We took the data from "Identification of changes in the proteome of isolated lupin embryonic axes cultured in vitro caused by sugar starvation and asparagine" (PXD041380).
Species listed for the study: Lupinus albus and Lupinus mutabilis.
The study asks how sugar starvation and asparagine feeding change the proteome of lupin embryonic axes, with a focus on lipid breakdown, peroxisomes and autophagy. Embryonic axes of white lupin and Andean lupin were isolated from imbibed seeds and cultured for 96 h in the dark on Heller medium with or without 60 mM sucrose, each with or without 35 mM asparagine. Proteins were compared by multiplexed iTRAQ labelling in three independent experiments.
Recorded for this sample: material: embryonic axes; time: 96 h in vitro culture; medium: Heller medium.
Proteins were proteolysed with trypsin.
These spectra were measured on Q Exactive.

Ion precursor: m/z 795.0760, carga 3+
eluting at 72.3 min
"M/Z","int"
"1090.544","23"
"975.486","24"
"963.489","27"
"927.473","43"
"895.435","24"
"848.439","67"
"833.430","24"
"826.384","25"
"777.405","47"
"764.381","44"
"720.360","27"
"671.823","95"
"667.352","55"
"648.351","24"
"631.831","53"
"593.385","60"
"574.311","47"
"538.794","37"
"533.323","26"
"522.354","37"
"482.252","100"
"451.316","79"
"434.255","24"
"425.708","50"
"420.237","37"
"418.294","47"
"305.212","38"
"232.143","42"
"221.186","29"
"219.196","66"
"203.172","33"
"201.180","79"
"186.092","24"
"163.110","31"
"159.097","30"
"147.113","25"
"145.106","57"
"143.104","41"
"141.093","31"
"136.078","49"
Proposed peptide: (itraq8)-LWEQDNHDLGYDAAK(itraq8) (0.90)
Formula: C92[13C]14H159N27[15N]2O33
Error: -0.2 ppm
Intensity explained: 25%
Backbone bonds with an ion: 6 of 14
Neutral mass: 2382.206 Da
Fragment ions: b(8) 2+ (671.823), y(1) (451.316), y(3) (593.385), immonium Y (136.078), b(1) (418.294), tag ion (305.212), y(2) (522.354), b(6) (1090.544)